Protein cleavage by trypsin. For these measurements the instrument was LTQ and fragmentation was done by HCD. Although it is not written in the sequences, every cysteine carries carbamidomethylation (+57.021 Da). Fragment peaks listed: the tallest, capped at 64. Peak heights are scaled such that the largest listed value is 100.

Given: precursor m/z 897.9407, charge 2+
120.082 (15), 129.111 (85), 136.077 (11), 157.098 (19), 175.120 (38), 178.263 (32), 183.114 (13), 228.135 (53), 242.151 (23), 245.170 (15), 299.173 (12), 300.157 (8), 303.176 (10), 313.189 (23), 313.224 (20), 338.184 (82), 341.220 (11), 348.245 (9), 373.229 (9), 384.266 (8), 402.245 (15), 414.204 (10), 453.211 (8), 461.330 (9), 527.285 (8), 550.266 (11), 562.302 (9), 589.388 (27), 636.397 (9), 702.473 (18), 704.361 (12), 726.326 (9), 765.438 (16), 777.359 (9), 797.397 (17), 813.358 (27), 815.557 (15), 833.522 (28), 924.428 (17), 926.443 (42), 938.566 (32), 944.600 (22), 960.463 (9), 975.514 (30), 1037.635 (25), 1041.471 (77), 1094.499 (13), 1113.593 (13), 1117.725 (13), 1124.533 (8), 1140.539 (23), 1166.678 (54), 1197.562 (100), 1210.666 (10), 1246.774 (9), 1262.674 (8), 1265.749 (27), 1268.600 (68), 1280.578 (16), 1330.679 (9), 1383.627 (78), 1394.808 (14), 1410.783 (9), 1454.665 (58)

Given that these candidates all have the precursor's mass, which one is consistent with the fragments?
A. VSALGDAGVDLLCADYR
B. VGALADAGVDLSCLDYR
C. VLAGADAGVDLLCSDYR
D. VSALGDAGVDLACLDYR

Best fit: B
b and y ions matched: 4 for A, 16 for B, 13 for C and 5 for D.

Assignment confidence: confident
Matched peaks:
immonium Y: 136.08
b2: 157.10
y1: 175.12
b3: 228.14
int(GAL): 242.15
int(LAD): 300.16
int(GALA): 313.19
a4: 313.22
y2: 338.18
b4: 341.22
y3: 453.21
b6: 527.29
y5: 726.33
y6: 813.36
y7: 926.44
y8: 1041.47
y9: 1140.54
y10: 1197.56
y11: 1268.60
y12: 1383.63
y13: 1454.67